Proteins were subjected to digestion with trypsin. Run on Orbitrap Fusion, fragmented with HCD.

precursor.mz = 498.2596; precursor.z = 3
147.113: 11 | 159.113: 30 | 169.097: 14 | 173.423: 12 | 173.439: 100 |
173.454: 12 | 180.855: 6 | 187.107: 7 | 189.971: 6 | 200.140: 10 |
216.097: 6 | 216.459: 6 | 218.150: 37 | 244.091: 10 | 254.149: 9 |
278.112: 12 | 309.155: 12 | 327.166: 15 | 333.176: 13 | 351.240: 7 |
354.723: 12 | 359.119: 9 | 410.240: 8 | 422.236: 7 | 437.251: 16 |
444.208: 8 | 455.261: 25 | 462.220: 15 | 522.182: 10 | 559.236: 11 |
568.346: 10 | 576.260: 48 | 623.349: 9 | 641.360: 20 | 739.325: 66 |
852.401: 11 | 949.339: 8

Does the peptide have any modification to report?
No, none to report.

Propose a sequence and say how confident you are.
SVKPAGTIYNEDAK - near certain

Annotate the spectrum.
- 147.113: y1
- 159.113: a2
- 169.097: b2-H2O
- 187.107: b2
- 200.140: y2-H2O
- 216.097: internal-NE-CO
- 218.150: y2
- 244.091: internal-NE
- 278.112: internal-YN
- 327.166: internal-PAGT
- 333.176: y3
- 359.119: internal-NED
- 444.208: y4-H2O
- 462.220: y4
- 522.182: internal-YNED
- 559.236: y5-NH3
- 576.260: y5
- 623.349: b7-H2O
- 641.360: b7
- 739.325: y6
- 852.401: y7